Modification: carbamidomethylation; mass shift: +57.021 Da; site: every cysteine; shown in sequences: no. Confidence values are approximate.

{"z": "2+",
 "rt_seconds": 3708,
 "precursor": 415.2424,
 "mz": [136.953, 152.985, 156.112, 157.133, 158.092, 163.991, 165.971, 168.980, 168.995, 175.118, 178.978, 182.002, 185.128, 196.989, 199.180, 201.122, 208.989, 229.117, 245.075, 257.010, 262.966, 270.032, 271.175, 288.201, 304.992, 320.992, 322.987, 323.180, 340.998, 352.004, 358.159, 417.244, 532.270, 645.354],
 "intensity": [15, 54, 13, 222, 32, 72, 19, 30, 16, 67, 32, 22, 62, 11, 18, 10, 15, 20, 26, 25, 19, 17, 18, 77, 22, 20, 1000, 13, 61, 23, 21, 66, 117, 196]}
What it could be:
1. ALIDELR (prob. 0.98)
Elemental formula: C36H64N10O12; Calculated monoisotopic mass: 828.4705 Da; Mass error: -0.3 ppm; Backbone bonds with an ion: 5 of 6; Residues the ladder does not order: A1-L2
Assignments:
157.133,a2+
158.092,y1-NH3+
175.118,y1+
185.128,b2+
271.175,y2-NH3+
288.201,y2+
323.180,y5++
358.159,int. IDE
417.244,y3+
532.270,y4+
645.354,y5+

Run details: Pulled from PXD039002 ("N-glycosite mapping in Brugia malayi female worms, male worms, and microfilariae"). The sample was prepared from Brugia malayi. Sample conditions: material: whole worms; time: adult female; treatment: PNGase F deglycosylation in 18O water; extract: total tryptic peptides (no enrichment). Enzyme: trypsin. The mass spectrometer used was Q Exactive, with HCD as the fragmentation method.